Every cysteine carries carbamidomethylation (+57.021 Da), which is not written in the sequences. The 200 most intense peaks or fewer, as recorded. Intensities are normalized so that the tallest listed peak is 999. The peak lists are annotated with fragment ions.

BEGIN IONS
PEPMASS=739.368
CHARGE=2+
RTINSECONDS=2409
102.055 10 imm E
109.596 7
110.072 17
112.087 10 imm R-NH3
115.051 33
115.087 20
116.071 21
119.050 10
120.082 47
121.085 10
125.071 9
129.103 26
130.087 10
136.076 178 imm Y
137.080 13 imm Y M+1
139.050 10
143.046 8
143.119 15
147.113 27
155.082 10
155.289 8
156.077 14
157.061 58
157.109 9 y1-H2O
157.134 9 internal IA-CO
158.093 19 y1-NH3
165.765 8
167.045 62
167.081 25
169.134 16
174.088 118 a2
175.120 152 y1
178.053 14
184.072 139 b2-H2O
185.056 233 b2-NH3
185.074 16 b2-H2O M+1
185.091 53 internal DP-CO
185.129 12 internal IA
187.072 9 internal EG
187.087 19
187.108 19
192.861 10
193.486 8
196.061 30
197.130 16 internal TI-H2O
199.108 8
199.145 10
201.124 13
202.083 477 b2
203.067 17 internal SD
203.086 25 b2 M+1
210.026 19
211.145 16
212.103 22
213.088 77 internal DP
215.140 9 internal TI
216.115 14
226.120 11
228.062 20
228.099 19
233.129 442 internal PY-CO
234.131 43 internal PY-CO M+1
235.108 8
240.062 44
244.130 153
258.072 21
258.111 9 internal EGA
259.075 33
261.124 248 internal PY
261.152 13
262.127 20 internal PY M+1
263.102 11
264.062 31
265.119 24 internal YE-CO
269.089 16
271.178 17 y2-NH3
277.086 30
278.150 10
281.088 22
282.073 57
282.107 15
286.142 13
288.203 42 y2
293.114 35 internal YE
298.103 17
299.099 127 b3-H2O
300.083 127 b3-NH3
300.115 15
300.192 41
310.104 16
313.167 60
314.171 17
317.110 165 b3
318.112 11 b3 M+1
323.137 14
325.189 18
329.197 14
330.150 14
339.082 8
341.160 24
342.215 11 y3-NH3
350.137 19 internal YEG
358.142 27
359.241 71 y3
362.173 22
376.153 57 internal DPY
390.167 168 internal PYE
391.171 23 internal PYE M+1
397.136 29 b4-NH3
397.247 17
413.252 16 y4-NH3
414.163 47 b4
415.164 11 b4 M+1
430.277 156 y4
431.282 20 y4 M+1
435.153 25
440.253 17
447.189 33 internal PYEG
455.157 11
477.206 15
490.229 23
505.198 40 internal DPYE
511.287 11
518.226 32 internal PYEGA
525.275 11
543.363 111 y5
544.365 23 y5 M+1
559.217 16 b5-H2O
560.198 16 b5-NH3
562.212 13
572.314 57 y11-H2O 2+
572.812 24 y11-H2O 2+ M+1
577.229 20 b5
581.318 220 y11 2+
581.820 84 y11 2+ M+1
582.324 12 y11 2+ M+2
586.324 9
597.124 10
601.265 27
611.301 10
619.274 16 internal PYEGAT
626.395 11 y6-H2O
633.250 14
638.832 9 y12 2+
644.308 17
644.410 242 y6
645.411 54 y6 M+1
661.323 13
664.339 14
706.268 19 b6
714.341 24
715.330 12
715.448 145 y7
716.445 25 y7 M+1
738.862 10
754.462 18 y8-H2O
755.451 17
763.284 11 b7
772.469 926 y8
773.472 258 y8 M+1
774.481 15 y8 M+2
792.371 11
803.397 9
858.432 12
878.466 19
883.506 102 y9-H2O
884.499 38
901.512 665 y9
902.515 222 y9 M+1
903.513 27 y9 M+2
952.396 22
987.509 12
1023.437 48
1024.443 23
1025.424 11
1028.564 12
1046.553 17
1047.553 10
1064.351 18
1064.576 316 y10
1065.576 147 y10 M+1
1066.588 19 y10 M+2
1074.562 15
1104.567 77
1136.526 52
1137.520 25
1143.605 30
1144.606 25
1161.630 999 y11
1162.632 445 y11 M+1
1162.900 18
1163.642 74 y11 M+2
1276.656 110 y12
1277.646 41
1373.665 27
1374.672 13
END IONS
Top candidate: NSDPYEGATIAALR [99%]
Molecular formula: C63H100N18O23
Theoretical neutral mass: 1476.7209 Da
Bonds covered: 12 of 13
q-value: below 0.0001
Protein: Cystathionine beta-synthase (FUG_LOCUS323920, A0A4E9E9I7)
Position in protein: 355-368
Species: Gibberella zeae
Residues the ladder does not order: N1-S2

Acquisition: The material is from Fusarium graminearum. Stress granule-enriched fraction separated by SDS-PAGE; bands excised and trypsin digested; EASY-nLC-1000 with PepMap C18, 90 min gradient; Q Exactive, positive mode, data-dependent top-10 HCD. The proteins underwent trypsin digestion. Mass spectrometer: Q Exactive.